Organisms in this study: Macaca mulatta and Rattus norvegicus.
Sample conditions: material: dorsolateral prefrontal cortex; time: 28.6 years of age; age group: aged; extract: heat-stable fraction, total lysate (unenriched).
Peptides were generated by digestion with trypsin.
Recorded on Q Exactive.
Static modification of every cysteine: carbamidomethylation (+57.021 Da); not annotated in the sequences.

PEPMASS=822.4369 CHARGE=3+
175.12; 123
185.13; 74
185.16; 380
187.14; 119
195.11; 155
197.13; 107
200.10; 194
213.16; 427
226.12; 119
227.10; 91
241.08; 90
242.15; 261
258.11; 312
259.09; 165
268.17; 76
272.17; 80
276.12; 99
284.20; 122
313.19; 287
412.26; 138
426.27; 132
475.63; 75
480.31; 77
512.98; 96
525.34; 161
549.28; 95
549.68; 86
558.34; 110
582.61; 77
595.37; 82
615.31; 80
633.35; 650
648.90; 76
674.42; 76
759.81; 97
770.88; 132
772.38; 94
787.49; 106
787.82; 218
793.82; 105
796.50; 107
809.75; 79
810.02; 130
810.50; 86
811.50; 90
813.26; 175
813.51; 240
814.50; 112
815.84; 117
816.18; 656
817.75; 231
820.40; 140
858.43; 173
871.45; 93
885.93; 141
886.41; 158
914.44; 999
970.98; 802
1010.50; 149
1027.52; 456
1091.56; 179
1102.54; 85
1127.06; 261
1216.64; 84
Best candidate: VLAQLLGMVCDVRPQVHPNYR
Chance of being right: 99%
Elemental formula: C108H177N33O29S2; Calculated mass: 2464.2831 Da; Precursor mass error: +2.3 ppm; Matched intensity: 54%; Bond coverage: 12 of 20; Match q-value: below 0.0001; Protein: V-type proton ATPase subunit G 2 (ATP6V1G2, Q5TM18); Protein's organism: Macaca mulatta; Precursor neutral mass: 2464.289 Da; Residues whose order the peaks leave open: V1-L2, C10-D11, V12-R13, P14-H17, P18-Y20
Ion assignments: 175.12 is y1; 185.13 is int LA; 185.16 is a2; 200.10 is int AQ; 213.16 is b2; 226.12 is int PQ; 242.15 is int QL; 284.20 is b3; 313.19 is int LAQ; 412.26 is b4; 426.27 is int LAQL; 525.34 is b5; 549.28 is y4; 633.35 is y10(2+); 770.88 is y12(2+); 820.40 is y13(2+); 885.93 is y14(2+); 914.44 is y15(2+); 970.98 is y16(2+); 1010.50 is y8; 1027.52 is y17(2+); 1091.56 is y18(2+); 1127.06 is y19(2+)